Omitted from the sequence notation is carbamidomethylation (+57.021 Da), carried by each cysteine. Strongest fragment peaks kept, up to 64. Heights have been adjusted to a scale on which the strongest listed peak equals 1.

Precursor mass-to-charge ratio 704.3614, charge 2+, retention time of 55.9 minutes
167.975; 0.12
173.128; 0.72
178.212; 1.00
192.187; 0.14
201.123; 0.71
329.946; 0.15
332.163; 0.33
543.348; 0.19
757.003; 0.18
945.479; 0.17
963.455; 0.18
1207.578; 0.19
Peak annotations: [(173.128, "a2"), (201.123, "b2"), (332.163, "b3"), (1207.578, "y10"), (963.455, "y8"), (945.479, "y8-H2O")]
Call: TVMLSK[GG]QSESAI
Probability: 0.90
Other contenders: none
PTMs: a diglycine remnant of ubiquitin on K6; Theoretical neutral mass: 1406.7075 Da; Error: +0.5 ppm; Intensity explained: 56%; Cleavages seen: 3 of 11; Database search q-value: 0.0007; Source protein: Choline/ethanolamine transporter FLVCR1 (FLVCR1, Q9Y5Y0); Species: Homo sapiens; Neutral mass: 1406.708 Da

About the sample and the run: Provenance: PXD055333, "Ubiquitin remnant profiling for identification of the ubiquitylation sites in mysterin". Material from Homo sapiens was analysed. Conditions of this sample: strain: HEK293T; material: cells; genotype: mysterin ATPase mutant (K2426A/K2775A) overexpression; extract: K-ε-GG ubiquitin remnant peptide enrichment. Proteolysis was carried out with trypsin. The measurements used Orbitrap Fusion Lumos as the mass spectrometer and HCD for fragmentation.